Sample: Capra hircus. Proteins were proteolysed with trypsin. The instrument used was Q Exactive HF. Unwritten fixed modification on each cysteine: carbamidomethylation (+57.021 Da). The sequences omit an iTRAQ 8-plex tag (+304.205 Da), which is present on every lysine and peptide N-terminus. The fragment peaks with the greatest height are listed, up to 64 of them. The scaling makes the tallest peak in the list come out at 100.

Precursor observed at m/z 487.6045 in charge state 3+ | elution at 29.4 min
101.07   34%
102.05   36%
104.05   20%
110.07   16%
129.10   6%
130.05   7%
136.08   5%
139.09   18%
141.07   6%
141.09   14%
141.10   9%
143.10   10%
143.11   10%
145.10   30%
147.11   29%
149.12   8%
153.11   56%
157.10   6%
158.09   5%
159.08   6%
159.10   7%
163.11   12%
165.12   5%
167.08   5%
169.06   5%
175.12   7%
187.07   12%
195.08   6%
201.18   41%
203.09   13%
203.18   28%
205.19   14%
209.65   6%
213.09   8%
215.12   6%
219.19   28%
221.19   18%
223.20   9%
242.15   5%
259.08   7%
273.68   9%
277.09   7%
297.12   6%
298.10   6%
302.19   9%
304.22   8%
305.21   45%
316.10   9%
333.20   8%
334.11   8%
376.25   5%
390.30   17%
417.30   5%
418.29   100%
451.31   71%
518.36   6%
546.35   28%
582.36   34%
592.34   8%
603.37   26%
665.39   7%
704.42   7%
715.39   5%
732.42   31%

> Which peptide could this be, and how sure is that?
LQGEM[Oxidation]MK, 0.98

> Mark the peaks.
101.07: Imm-Q, 102.05: Imm-E, 104.05: Imm-M, 305.21: cleaved tag, 316.10: int. GEM[Oxidation]-18, 334.11: int. GEM[Oxidation], 390.30: a1, 418.29: b1, 451.31: y1, 518.36: a2, 546.35: b2, 582.36: y2, 603.37: b3, 665.39: y3-64, 704.42: a4, 715.39: b4-17, 732.42: b4

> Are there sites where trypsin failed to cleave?
None present.

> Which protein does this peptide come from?
MSP domain-containing protein (A0A8C2SD00), residues 364 to 370 (shared; other genes: 8).

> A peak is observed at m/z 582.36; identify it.
Ion: y2. m/z: 582.36. Corresponds to the last 2 residues (MK), charge 1+.

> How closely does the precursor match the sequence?
Compared with the calculated m/z (487.6069), the error amounts to -4.9 ppm.